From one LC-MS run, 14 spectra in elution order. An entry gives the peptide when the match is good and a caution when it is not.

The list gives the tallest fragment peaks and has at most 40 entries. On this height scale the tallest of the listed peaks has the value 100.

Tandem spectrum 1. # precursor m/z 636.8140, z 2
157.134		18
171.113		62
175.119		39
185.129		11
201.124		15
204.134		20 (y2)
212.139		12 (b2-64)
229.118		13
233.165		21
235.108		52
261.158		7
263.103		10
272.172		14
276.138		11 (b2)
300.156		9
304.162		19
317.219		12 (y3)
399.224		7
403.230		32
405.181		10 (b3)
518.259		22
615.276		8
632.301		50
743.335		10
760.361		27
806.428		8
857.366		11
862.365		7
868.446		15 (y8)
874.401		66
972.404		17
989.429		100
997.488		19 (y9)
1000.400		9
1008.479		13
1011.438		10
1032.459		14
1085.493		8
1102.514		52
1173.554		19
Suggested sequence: M[Oxidation]KETSEAYLGK
Estimated confidence: 90%
Calculated mass: 1271.6068 Da
Residues whose order the peaks leave open: M1-K2, T4-Y8, G10-K11

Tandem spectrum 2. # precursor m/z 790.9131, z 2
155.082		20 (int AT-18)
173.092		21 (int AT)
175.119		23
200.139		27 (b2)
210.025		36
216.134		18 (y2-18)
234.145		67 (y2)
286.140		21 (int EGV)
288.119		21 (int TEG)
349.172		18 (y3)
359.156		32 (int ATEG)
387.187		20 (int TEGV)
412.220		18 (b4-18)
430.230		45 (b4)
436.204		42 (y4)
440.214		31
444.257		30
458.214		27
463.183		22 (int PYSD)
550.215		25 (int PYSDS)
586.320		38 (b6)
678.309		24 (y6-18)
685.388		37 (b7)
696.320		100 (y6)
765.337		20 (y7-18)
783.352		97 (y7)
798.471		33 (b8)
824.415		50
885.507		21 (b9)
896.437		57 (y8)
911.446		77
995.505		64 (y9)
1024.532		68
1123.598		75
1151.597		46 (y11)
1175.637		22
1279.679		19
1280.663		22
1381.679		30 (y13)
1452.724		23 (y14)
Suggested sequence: KATEGVVISPYSDSK
Estimated confidence: 99%
Calculated mass: 1579.8094 Da
Residues whose order the peaks leave open: T3-E4, G5-V6, P10-Y11, S14-K15

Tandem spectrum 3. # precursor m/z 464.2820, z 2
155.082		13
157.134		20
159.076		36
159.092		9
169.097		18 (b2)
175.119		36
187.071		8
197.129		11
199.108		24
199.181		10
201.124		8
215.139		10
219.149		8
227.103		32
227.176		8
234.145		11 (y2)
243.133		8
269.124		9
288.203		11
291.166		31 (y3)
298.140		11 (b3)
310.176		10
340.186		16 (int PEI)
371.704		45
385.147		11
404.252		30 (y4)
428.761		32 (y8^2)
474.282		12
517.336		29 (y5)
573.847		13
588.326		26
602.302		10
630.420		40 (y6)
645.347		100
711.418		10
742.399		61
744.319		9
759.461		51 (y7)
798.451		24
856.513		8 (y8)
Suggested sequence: APEILLGSK
Estimated confidence: 99%
Calculated mass: 926.5437 Da
Residues whose order the peaks leave open: S8-K9

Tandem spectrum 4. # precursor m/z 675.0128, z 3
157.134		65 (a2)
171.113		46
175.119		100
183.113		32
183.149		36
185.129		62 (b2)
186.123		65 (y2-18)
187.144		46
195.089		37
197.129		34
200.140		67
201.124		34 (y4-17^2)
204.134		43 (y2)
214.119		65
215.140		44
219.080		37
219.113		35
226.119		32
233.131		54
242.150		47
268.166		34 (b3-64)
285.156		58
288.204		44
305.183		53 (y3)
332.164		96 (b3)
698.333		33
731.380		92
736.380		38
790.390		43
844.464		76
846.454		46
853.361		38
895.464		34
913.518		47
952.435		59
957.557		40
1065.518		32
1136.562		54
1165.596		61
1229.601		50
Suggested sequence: LAM[Oxidation]IAISGM[Oxidation]THHYFLTGK
Estimated confidence: 60%
Could also be: something unlisted (prob. 40%)

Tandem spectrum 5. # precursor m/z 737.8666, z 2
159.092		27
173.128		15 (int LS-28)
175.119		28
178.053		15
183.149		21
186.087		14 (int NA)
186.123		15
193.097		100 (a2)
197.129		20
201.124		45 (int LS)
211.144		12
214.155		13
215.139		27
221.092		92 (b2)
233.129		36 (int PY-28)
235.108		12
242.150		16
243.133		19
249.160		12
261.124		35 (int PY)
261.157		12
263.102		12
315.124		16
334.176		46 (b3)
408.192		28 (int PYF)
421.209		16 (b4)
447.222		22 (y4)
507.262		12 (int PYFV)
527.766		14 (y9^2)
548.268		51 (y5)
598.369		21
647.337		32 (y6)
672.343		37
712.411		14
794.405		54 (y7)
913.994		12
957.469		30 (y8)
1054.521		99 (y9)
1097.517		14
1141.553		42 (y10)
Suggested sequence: GYLSPYFVTNADK
Estimated confidence: 99%
Calculated mass: 1473.7140 Da
Residues whose order the peaks leave open: G1-Y2, N10-K13

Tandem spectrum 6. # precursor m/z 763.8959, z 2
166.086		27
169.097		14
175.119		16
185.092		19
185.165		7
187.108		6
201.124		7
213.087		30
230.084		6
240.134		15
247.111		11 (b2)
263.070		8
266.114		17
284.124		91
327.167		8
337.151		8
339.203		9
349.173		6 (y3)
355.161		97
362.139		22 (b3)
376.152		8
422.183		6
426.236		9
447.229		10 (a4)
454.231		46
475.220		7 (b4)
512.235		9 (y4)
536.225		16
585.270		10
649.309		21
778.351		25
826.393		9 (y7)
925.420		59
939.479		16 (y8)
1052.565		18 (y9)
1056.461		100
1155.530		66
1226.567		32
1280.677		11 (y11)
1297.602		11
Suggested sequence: VM[Oxidation]DIIINSLYSDK
Estimated confidence: 90%
Calculated mass: 1525.7698 Da
Residues whose order the peaks leave open: V1-M2, N7-L9, S11-K13

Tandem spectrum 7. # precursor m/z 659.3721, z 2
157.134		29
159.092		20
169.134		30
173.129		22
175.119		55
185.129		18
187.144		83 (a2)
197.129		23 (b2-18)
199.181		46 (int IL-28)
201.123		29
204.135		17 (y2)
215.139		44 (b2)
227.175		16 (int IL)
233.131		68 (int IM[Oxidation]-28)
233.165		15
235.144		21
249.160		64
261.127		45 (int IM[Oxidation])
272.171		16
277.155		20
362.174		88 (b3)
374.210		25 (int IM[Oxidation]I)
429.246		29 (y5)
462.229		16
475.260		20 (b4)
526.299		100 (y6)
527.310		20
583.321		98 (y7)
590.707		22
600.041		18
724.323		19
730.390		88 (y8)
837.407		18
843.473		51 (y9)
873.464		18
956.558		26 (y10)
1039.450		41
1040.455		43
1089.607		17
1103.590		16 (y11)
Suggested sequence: TIM[Oxidation]ILFGPPGAGK
Estimated confidence: 99%
Calculated mass: 1316.7162 Da
Residues whose order the peaks leave open: T1-I2, P9-A11, G12-K13

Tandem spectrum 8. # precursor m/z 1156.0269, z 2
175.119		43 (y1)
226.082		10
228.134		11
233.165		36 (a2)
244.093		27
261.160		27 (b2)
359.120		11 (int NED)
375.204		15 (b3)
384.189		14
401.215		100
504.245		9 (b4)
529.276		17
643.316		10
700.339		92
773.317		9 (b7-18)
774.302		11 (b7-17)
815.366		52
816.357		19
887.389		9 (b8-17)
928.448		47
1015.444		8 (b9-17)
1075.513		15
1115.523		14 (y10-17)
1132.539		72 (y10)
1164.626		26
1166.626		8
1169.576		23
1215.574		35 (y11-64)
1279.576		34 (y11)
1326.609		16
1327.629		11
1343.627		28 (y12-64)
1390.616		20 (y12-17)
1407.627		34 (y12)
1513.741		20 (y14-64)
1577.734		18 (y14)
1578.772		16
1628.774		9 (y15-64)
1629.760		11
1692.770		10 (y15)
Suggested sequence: FLNEDDGLQM[Oxidation]AFLDGNQPDR
Estimated confidence: 90%
Calculated mass: 2310.0223 Da
Residues whose order the peaks leave open: F1-L2, G7-L8, A11-D19

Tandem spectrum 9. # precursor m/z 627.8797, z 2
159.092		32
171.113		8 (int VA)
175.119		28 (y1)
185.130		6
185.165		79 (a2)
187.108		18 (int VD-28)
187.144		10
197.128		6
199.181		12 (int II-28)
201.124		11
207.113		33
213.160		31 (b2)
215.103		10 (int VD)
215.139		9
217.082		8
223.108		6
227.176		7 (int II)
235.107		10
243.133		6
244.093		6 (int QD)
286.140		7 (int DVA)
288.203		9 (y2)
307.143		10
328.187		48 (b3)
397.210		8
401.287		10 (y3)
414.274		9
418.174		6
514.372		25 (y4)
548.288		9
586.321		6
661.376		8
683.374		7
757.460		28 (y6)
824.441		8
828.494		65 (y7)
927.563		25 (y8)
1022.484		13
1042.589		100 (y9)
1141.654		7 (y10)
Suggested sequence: LVDVAQDIIIR
Estimated confidence: 99%
Calculated mass: 1253.7343 Da
Residues whose order the peaks leave open: Q6-D7

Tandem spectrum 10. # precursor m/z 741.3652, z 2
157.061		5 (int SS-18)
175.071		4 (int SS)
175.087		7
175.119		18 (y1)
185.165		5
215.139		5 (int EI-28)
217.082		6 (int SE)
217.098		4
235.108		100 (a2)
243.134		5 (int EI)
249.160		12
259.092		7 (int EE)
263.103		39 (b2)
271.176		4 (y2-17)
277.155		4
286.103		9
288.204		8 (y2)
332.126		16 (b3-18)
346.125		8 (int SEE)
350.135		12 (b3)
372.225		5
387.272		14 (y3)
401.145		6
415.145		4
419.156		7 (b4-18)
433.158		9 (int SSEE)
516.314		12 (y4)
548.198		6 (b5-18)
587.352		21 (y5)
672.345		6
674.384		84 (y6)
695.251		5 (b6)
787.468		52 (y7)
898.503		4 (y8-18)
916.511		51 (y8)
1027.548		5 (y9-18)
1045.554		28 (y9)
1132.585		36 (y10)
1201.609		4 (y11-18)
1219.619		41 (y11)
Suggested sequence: DFSSEEISAEVLR
Estimated confidence: 99%
Calculated mass: 1480.7046 Da
Residues whose order the peaks leave open: D1-F2

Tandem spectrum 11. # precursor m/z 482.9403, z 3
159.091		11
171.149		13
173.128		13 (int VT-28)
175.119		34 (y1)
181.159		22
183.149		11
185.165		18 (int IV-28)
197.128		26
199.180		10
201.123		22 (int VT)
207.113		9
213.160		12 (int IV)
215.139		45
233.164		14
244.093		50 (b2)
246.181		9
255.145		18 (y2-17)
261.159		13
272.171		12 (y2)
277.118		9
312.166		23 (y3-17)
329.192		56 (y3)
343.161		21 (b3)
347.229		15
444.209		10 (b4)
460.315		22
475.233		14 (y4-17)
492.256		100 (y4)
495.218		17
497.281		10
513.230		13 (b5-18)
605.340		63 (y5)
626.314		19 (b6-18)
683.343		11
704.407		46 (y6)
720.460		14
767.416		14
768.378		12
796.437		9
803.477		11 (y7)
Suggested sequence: DQVTSIVVLYGPR
Estimated confidence: 99%
Calculated mass: 1445.7878 Da
Residues whose order the peaks leave open: D1-Q2, S5-I6

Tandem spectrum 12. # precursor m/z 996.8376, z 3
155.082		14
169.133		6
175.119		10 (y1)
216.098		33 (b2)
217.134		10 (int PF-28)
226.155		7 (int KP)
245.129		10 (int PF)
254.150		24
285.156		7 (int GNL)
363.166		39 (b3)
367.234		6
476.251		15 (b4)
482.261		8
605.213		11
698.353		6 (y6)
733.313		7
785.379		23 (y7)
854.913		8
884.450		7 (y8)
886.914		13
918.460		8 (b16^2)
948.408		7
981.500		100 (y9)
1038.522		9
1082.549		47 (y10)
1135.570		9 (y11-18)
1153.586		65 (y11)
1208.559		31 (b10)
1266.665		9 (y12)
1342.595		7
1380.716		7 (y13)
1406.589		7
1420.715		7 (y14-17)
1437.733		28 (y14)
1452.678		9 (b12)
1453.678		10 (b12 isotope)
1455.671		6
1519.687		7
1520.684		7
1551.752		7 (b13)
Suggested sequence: SQFIKPYNDDPFVGNLATPVSTSSFTR
Estimated confidence: 99%
Calculated mass: 2987.4665 Da
Residues whose order the peaks leave open: S1-Q2, K5-D10, P11-F12, T22-T26

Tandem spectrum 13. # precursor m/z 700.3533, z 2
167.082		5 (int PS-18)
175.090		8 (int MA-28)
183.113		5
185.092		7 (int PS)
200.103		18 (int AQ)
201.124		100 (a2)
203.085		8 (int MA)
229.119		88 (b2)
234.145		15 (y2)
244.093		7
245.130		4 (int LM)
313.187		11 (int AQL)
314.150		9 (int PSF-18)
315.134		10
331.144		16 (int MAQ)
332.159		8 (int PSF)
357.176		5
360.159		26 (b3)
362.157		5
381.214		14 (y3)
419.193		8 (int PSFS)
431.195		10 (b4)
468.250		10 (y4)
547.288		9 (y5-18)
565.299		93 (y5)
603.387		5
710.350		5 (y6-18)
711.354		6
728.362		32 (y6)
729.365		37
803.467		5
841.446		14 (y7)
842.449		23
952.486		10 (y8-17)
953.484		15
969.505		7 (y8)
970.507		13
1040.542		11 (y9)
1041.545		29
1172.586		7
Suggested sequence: DLMAQLYPSFSK
Estimated confidence: 99%
Calculated mass: 1398.6853 Da
Residues whose order the peaks leave open: D1-L2, S11-K12

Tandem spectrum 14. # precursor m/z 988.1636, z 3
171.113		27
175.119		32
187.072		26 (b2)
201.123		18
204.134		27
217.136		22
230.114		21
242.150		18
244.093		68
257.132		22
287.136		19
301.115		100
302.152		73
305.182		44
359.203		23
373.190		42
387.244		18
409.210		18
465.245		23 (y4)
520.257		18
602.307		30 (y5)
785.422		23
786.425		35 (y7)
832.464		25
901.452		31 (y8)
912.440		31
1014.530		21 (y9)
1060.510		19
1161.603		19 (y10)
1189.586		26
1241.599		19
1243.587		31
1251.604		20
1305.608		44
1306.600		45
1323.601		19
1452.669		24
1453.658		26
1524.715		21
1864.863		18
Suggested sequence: GETQGLVVTTLGTGDDEQFIDALHGNFK
Estimated confidence: 90%
Calculated mass: 2961.4356 Da
Residues whose order the peaks leave open: G1-E2, T3-Q18, A22-L23, G25-K28

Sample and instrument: Proteolysis: trypsin. Instrument = Q Exactive.